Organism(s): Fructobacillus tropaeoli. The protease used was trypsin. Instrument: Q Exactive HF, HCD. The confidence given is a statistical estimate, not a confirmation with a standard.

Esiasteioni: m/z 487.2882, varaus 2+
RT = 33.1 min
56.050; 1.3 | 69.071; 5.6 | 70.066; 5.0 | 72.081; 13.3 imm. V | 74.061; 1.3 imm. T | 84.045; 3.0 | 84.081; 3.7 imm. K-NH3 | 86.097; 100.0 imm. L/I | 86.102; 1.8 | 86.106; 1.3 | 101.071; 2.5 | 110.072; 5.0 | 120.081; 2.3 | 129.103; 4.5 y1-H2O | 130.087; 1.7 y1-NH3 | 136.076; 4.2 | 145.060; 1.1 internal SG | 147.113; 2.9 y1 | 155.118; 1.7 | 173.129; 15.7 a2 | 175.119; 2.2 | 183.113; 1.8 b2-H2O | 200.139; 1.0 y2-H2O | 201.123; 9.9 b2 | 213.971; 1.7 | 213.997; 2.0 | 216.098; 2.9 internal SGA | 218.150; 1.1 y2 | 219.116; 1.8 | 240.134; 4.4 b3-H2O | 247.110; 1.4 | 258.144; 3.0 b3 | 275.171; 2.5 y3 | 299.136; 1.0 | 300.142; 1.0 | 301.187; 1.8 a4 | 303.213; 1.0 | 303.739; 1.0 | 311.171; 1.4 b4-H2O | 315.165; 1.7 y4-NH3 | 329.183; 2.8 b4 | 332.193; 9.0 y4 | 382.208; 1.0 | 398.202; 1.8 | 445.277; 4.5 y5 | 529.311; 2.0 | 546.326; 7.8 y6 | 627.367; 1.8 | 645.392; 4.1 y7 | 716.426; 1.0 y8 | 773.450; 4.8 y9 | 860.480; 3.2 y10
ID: ISGAVTIGGAK [99%]
Modifications: none
Molecular formula: C42H76N12O14
Precursor error: +1.5 ppm
Backbone bonds with an ion: 10 of 10
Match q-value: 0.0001
Taxon: Fructobacillus tropaeoli